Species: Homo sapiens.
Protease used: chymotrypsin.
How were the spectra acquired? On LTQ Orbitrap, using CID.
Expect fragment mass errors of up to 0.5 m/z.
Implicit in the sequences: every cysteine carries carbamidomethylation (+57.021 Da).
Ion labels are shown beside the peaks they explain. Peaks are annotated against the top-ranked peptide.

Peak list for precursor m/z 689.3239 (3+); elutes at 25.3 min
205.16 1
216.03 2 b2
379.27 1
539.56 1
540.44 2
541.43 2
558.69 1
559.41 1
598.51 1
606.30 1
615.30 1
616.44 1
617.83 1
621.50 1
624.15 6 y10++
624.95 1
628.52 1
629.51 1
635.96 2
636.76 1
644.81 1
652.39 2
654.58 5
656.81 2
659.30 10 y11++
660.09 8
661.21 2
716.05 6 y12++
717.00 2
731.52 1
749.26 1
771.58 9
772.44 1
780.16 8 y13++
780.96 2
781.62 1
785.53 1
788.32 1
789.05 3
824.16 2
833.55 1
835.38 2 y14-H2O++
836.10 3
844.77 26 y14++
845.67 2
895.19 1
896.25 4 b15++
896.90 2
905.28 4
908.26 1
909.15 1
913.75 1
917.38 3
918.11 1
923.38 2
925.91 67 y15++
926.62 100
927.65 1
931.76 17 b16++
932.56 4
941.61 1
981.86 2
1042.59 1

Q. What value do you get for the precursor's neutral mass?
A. Taking the proton mass 1.00728 off the m/z and then multiplying by 3 gives 2064.950 Da.

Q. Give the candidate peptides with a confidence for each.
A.
1. SQYEQLAEQNRKDAEAW [almost certain]

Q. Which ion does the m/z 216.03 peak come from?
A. The identity of the m/z 216.03 peak is b2: the first 2 residues (SQ), charge 1+.

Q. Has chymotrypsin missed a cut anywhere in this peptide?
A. 2, on the C-terminal side of Y3 and L6.